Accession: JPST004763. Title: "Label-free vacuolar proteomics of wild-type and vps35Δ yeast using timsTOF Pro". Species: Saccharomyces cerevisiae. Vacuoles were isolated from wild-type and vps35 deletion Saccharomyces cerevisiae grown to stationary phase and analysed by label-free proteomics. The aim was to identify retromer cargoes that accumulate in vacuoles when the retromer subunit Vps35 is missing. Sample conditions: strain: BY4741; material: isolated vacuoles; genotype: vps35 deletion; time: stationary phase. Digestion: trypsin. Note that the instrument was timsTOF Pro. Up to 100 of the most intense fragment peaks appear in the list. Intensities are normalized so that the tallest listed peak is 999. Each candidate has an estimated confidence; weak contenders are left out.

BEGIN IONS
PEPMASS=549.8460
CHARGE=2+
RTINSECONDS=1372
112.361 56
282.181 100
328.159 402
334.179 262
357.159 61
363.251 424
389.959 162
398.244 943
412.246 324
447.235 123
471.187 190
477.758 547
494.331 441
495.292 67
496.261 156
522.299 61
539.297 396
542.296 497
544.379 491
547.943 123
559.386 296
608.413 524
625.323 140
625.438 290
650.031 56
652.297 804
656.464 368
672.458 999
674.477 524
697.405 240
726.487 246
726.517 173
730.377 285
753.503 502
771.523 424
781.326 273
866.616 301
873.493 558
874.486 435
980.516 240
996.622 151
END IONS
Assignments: b3 at 328.159, b5-H2O at 522.299, y5 at 559.386, y6 at 672.458, y7 at 771.523
ID: NVNVISVLLK
Certainty: very likely, 90%
Mass error: -3.1 ppm; Matched intensity: 16%; Protein: Reticulon-like protein 2 (RTN2, Q12443); Residues whose order the peaks leave open: N1-N3, S6-K10